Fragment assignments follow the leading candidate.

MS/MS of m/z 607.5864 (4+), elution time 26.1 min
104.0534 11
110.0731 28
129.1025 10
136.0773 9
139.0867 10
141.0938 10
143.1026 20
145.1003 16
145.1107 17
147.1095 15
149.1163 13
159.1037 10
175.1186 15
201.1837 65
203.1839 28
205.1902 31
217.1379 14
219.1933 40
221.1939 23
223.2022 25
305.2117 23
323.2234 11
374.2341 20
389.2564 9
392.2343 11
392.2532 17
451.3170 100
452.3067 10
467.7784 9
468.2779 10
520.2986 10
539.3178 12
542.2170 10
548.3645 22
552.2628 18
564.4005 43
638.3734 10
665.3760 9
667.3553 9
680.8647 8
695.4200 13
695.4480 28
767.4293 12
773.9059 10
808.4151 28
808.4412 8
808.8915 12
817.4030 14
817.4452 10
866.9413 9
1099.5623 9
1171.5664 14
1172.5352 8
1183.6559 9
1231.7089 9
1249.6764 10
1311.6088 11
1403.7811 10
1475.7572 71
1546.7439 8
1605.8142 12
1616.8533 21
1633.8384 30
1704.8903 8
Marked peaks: y1 +K[+304.2054] 451.3170, y2 +L 564.4005, y3 +M 695.4480, b5(2+) 467.7784, b10(2+) 680.8647, b11 +D 1475.7572, b12(2+) +A 773.9059, b13 +S 1633.8384, b13(2+) 817.4030, b14(2+) +V 866.9413, y6-NH3(2+) 468.2779, b13-H2O(2+) 808.4151, b13-NH3(2+) 808.8915, internal PGGSQD 542.2170, imm M 104.0534, tag ion 305.2117
Interpretation: [+304.2054]-SC[+57.0215]ILRPGGSQDASVMLK[+304.2054] (near certain, 99%)
PTMs: an iTRAQ 8-plex tag on the N-terminus, carbamidomethylation on C2 and an iTRAQ 8-plex tag on K17 | Elemental formula: C89[13C]14H179N29[15N]2O31S2 | Calculated monoisotopic mass: 2426.3235 Da | Error: -2.9 ppm | Explained intensity: 36% | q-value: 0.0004 | Taxon: Felis catus | Precursor neutral mass: 2426.316 Da

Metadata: The specimen is from Felis catus. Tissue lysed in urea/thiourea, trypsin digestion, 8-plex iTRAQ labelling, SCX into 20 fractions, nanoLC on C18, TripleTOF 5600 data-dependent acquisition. Experimental condition: time: 7 days post-infection. Protease used: trypsin. Instrument | TripleTOF 5600.